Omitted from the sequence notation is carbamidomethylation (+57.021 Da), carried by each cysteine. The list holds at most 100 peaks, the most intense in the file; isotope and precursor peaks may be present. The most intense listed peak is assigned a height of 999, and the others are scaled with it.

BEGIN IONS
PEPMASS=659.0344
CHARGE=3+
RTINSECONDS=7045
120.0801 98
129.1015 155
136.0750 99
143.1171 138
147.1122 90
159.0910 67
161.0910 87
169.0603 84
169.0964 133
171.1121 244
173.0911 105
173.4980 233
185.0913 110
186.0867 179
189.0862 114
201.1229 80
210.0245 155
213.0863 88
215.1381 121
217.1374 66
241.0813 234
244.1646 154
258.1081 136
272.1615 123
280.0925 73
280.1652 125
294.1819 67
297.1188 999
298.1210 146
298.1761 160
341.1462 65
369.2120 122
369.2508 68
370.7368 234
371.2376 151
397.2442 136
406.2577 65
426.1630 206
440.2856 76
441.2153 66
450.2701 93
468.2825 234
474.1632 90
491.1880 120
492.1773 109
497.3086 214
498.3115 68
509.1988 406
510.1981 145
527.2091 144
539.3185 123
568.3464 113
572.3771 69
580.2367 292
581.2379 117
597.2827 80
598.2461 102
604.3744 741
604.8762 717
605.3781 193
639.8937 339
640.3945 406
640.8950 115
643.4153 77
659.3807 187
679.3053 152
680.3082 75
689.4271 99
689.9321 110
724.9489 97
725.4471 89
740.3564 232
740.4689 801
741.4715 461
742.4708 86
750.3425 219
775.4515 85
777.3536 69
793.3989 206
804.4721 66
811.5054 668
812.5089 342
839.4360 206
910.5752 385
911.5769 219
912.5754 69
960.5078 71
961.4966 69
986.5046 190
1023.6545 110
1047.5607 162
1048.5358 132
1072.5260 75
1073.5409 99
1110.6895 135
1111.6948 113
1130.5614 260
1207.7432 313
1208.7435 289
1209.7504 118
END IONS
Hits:
#1 (pyro)-QGQETAVAPSLVAPALSKPK 99%
PTMs: cyclisation to pyroglutamate on the N-terminus
Formula: C88H147N23O28
Calculated monoisotopic mass: 1974.0786 Da
Precursor error: +1.4 ppm
Intensity explained: 75%
Source protein: Microtubule-associated protein RP/EB family member 1 (Mapre1, Q61166)
Residues: 131-150
Observed mass: 1974.081 Da
Peak assignments:
y1-H2O: 129.1015
int AV-CO: 143.1171
y1: 147.1122
b2: 169.0603
int AP: 169.0964
int AV: 171.1121
int TA: 173.0911
int PS: 185.0913
int GQ: 186.0867
int SL: 201.1229
y2: 244.1646
int QE: 258.1081
int TAV: 272.1615
b3-NH3: 280.0925
int PSL-H2O: 280.1652
b3: 297.1188
b3+i: 298.1210
int PSL: 298.1761
int APSL: 369.2120
y7²⁺: 370.7368
y7²⁺+i: 371.2376
y8-H2O²⁺: 397.2442
y8²⁺: 406.2577
b4: 426.1630
int PSLVA: 468.2825
int PALSK: 497.3086
int PALSK+i: 498.3115
b5-H2O: 509.1988
b5-H2O+i: 510.1981
b5: 527.2091
y5: 572.3771
b6-H2O: 580.2367
b6-H2O+i: 581.2379
b6: 598.2461
y12²⁺: 604.3744
y12²⁺+i: 604.8762
y12²⁺+2i: 605.3781
y13²⁺: 639.8937
y13²⁺+i: 640.3945
y13²⁺+2i: 640.8950
y6: 643.4153
b7-H2O: 679.3053
b7-H2O+i: 680.3082
y14²⁺: 689.4271
y14²⁺+i: 689.9321
y15²⁺: 724.9489
y15²⁺+i: 725.4471
y7: 740.4689
y7+i: 741.4715
y7+2i: 742.4708
b8-H2O: 750.3425
y8: 811.5054
y8+i: 812.5089
y9: 910.5752
y9+i: 911.5769
y9+2i: 912.5754
y10: 1023.6545
y11: 1110.6895
y11+i: 1111.6948
y12: 1207.7432
y12+i: 1208.7435
y12+2i: 1209.7504
Looks chimeric with: STGSFVGELMYK (2+, m/z 659.82): b2 189.0862, y3 441.2153, y7 839.4360, y8 986.5046, y9 1073.5409, y10 1130.5614

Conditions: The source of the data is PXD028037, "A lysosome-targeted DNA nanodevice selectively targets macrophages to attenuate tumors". The sample comes from Mus musculus. Enzyme: trypsin. Peptides were fragmented with HCD and the spectra were recorded on Orbitrap Fusion Lumos.